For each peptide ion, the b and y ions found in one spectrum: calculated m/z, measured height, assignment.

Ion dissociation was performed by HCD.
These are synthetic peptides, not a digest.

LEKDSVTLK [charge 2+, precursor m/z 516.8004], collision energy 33
147.113 49 y(1)
243.134 29 b(2)
260.197 21 y(2)
361.245 27 y(3)
371.229 2 b(3)
395.737 41 y(7)++
460.258 17 y(8)++
486.256 9 b(4)
547.345 31 y(5)
573.288 3 b(5)
662.372 85 y(6)
672.356 7 b(6)
773.404 13 b(7)
790.467 100 y(7)
886.488 4 b(8)
919.509 36 y(8)

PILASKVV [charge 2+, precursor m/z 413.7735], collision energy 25
118.086 9 y(1)
211.144 81 b(2)
217.155 12 y(2)
305.700 4 b(6)++
324.228 18 b(3)
345.250 4 y(3)
355.234 28 b(7)++
365.247 1 y(7)++
395.265 7 b(4)
432.282 10 y(4)
482.297 6 b(5)
503.319 24 y(5)
610.392 15 b(6)
616.403 100 y(6)
709.461 6 b(7)
729.487 16 y(7)

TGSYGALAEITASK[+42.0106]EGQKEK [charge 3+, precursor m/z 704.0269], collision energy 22
147.113 1 y(1)
159.076 11 b(2)
246.108 11 b(3)
409.172 4 b(4)
466.193 1 b(5)
537.230 3 b(6)
630.843 3 y(11)++
650.314 4 b(7)
695.365 12 y(12)++
730.883 20 y(13)++
787.425 28 y(14)++
822.944 22 y(15)++
851.455 100 y(16)++
932.986 45 y(17)++
963.478 2 b(10)
976.502 41 y(18)++
1005.013 11 y(19)++

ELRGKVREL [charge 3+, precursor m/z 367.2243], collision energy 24
132.102 6 y(1)
243.134 6 b(2)
258.661 11 y(4)++
322.708 4 y(5)++
351.219 9 y(6)++
399.235 2 b(3)
417.246 45 y(3)
420.264 9 b(7)++
429.269 45 y(7)++
456.257 2 b(4)
484.785 100 b(8)++
485.811 47 y(8)++
516.314 57 y(4)
584.352 6 b(5)

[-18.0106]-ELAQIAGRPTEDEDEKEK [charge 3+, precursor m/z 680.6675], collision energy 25
225.123 1 b(2)
276.155 1 y(2)
296.160 8 b(3)
404.250 1 y(3)
424.219 27 b(4)
533.293 2 y(4)
537.303 11 b(5)
608.340 3 b(6)
610.270 3 y(10)++
648.320 1 y(5)
688.320 2 y(11)++
716.831 37 y(12)++
752.350 100 y(13)++
777.362 1 y(6)
808.892 54 y(14)++
821.463 2 b(8)
872.921 6 y(15)++
892.389 1 y(7)
908.440 1 y(16)++
1219.532 2 y(10)

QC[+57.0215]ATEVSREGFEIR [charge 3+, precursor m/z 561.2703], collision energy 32
175.119 17 y(1)
288.203 43 y(2)
289.096 4 b(2)
360.134 1 b(3)
417.246 2 y(3)
453.743 2 y(7)++
497.259 24 y(8)++
546.793 45 y(9)++
564.314 2 y(4)
611.315 45 y(10)++
621.336 7 y(5)
661.839 73 y(11)++
689.292 14 b(6)
697.357 100 y(12)++
750.378 6 y(6)
777.372 23 y(13)++
993.511 2 y(8)

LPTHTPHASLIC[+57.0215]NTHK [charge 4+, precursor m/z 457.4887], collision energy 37
147.113 21 y(1)
167.092 6 y(4)+++
211.144 10 b(2)
284.172 49 y(2)
330.150 5 y(5)++
385.219 21 y(3)
386.692 6 y(6)++
392.709 23 b(7)++
428.227 18 b(8)++
449.251 7 b(4)
471.743 62 b(9)++
499.262 29 y(4)
505.921 5 y(13)+++
590.798 20 y(10)++
639.325 14 y(11)++
659.293 100 y(5)
689.848 5 y(12)++
772.377 42 y(6)
885.461 17 y(7)
942.479 4 b(9)
972.493 33 y(8)
1043.530 26 y(9)
1277.642 12 y(11)

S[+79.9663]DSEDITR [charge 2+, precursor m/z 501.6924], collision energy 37
175.119 56 y(1)
276.167 53 y(2)
389.251 64 y(3)
504.278 100 y(4)
633.320 34 y(5)
720.352 20 y(6)
835.379 5 y(7)

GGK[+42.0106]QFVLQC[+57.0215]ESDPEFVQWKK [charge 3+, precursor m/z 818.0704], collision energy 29
115.050 4 b(2)
147.113 7 y(1)
275.208 13 y(2)
285.156 100 b(3)
330.179 3 b(6)++
413.214 13 b(4)
418.245 1 y(6)++
461.287 19 y(3)
531.293 36 y(8)++
560.283 18 b(5)
588.806 3 y(9)++
589.346 26 y(4)
632.322 5 y(10)++
659.351 15 b(6)
688.414 15 y(5)
696.843 1 y(11)++
772.435 6 b(7)
776.859 15 y(12)++
835.482 16 y(6)
840.888 13 y(13)++
897.430 32 y(14)++
900.494 4 b(8)
946.964 20 y(15)++
964.525 6 y(7)
1020.498 25 y(16)++
1061.578 84 y(8)
1084.528 16 y(17)++
1176.605 9 y(9)
1263.637 16 y(10)
1392.679 11 y(11)
1552.710 17 y(12)
1680.769 4 y(13)
1793.853 1 y(14)

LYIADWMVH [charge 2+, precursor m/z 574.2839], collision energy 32
156.077 65 y(1)
255.145 48 y(2)
277.155 100 b(2)
386.186 26 y(3)
390.239 9 b(3)
572.265 27 y(4)
687.292 30 y(5)
758.329 64 y(6)
871.413 64 y(7)
1034.476 15 y(8)

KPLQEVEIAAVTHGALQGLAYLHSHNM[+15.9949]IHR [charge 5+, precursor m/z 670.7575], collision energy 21
662.322 75 y(10)++
697.841 100 y(11)++
772.925 50 b(15)++
781.403 50 y(21)+++
782.894 75 y(13)++
805.082 50 y(22)+++
824.451 25 b(7)
829.467 25 b(16)++
922.007 50 b(18)++

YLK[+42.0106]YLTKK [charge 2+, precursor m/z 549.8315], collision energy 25
147.113 20 y(1)
275.208 6 y(2)
277.155 27 b(2)
376.255 12 y(3)
411.758 33 y(6)++
447.260 42 b(3)
468.300 32 y(7)++
489.340 10 y(4)
610.324 8 b(4)
652.403 45 y(5)
723.408 7 b(5)
822.508 100 y(6)
824.455 8 b(6)
935.592 11 y(7)
952.550 3 b(7)